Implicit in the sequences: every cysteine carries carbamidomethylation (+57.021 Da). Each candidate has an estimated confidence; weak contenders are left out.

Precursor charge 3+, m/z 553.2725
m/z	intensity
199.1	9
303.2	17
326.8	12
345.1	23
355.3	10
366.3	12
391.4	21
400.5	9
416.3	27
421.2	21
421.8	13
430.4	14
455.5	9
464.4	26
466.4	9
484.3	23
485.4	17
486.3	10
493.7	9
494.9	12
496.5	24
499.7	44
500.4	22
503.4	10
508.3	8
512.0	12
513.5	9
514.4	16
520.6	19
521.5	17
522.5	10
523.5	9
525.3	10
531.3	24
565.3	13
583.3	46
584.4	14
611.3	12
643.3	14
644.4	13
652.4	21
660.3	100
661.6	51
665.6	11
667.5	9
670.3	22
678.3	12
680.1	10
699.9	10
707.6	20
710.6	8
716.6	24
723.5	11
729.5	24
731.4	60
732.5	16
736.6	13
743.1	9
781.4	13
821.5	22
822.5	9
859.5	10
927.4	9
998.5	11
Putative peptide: (+42.01)-ALQEVSEQAEDLQR (leaning, 80%) or something unlisted (doubtful, 20%)
Measured neutral mass: 1656.796 Da
Annotation:
- y2, 303.2
- b7-H2O++, 391.4
- y3, 416.3
- y7++, 430.4
- b8++, 464.4
- b4, 484.3
- y8++, 494.9
- b9++, 499.7
- y4, 531.3
- b5-H2O, 565.3
- b5, 583.3
- b5 isotope, 584.4
- y5-NH3 or y11-H2O++, 643.3
- y11++ or b6-H2O, 652.4
- y5, 660.3
- b6, 670.3
- b12++, 678.3
- y12++, 716.6
- y6, 731.4
- y6 isotope, 732.5
- b7-H2O, 781.4
- y7, 859.5
- b8, 927.4
- b9, 998.5

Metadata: The material is from Trypanosoma cruzi Dm28c. Experimental condition: strain: Dm28c; genotype: wild type. Cleaved with trypsin. Acquisition was done on LTQ Orbitrap XL ETD. Fragment tolerance: 0.5 m/z.